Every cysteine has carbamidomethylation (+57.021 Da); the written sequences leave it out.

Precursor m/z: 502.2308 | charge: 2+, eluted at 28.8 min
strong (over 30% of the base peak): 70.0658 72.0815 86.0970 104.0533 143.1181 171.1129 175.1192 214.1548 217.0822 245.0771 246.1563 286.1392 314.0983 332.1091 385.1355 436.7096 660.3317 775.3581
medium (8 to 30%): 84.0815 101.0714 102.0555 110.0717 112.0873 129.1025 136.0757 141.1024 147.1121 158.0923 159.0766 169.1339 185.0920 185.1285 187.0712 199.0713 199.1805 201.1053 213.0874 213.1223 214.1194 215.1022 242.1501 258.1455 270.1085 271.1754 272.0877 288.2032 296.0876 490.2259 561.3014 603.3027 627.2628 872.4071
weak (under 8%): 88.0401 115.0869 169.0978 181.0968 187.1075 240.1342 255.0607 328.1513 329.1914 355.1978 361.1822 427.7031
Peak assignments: 175.1192 (y1 +R); 246.1563 (y2 +A); 361.1822 (y3 +D); 490.2259 (y4 +E); 660.3317 (y6 +GL); 775.3581 (y7 +D); 872.4071 (y8 +P); 436.7096 (y8 2+); 158.0923 (y1-NH3); 427.7031 (y8-H2O 2+); 201.1053 (a2); 270.1085 (int PDG); 286.1392 (int DGL); 627.2628 (int PDGLED); 70.0658 (imm. P); 86.0970 (imm. L/I); 88.0401 (imm. D); 102.0555 (imm. E); 104.0533 (imm. M); 112.0873 (imm. R-NH3)
Rank 1: MPDGLEDAR
Chance of being right: 0.99
Mods: none
Theoretical neutral mass: 1002.4440 Da
Precursor error: +3.0 ppm
Explained intensity: 41%
Cleavages seen: 7 of 8
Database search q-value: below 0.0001
Order taken from the database: G4-L5

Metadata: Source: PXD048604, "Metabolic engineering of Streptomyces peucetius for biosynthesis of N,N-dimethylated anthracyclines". Material from Streptomyces peucetius subsp. caesius was analysed. Peptides were generated by digestion with trypsin. The mass spectrometer used was Q Exactive HF, with HCD as the fragmentation method.